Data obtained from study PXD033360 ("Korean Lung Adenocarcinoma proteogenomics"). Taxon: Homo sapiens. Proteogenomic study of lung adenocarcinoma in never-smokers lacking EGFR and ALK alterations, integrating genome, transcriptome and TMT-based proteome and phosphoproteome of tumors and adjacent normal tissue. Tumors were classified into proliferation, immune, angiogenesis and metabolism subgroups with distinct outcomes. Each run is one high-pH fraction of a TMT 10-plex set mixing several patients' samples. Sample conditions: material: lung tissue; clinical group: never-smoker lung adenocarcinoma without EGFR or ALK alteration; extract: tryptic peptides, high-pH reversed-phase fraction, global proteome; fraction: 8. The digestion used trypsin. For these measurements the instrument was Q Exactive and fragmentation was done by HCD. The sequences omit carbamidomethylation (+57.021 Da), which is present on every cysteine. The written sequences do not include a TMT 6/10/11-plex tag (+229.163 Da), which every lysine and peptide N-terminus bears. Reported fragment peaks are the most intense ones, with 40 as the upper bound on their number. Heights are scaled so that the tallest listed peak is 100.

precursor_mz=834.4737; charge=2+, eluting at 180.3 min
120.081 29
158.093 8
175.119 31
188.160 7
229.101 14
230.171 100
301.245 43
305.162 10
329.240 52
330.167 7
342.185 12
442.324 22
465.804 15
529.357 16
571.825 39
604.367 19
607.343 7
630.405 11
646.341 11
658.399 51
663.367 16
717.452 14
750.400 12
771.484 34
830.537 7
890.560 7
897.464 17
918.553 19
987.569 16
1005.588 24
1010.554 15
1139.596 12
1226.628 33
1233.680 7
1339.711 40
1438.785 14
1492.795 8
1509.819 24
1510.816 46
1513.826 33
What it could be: {"VLSEIFSPMLFR": "secure, 99%"}
PTMs: only the fixed ones; Formula: C76[13C]4H127N16[15N]O19S; Mass error: +0.5 ppm; Bonds covered: 9 of 11; Protein match: Phosphatidylinositol 3-kinase regulatory subunit alpha (PIK3R1, P27986); Precursor neutral mass: 1666.933 Da
Peak annotations: imm(F) (120.081); y_1-NH3 (158.093); y_1 (175.119); int PM (229.101); whole tag (230.171); a_1 (301.245); y_2-NH3 (305.162); b_1 (329.240); int LSE (330.167); int PML (342.185); b_2 (442.324); b_3 (529.357); a_4 (630.405); y_5-NH3 (646.341); b_4 (658.399); y_5 (663.367); y_6 (750.400); b_5 (771.484); a_6 (890.560); y_7 (897.464); b_6 (918.553); b_7-H2O (987.569); b_7 (1005.588); y_8 (1010.554); y_9 (1139.596); y_10 (1226.628); b_9 (1233.680); y_11 (1339.711)